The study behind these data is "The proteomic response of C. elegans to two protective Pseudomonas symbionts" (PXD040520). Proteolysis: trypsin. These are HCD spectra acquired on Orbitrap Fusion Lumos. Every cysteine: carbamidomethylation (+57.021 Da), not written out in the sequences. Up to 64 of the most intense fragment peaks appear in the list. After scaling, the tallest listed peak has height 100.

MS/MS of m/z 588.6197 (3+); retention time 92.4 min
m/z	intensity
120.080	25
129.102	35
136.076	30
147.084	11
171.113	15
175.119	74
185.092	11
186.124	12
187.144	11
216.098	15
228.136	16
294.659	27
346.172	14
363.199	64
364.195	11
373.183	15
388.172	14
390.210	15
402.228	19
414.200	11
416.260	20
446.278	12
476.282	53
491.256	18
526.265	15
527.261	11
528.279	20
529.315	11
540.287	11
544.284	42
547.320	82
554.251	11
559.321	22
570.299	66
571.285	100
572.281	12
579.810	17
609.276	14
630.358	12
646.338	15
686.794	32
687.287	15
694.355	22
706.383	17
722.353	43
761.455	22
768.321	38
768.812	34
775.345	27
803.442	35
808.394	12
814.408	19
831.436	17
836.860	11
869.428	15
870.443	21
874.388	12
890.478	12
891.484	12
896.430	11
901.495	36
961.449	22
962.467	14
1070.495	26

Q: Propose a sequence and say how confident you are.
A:
1. KVFAM(ox)EFSNM(ox)ALTSR [0.99]

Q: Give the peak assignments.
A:
y1	175.119
y3	363.199
y4	476.282
y5	547.320
y6	694.355
y7	808.394
b4	446.278
b6	722.353
b7	869.428
b9	1070.495
b10^2	609.276
y3-17	346.172
y5-18	529.315
y6-64	630.358
y8-64	831.436
y12-17^2	686.794
imm F	120.080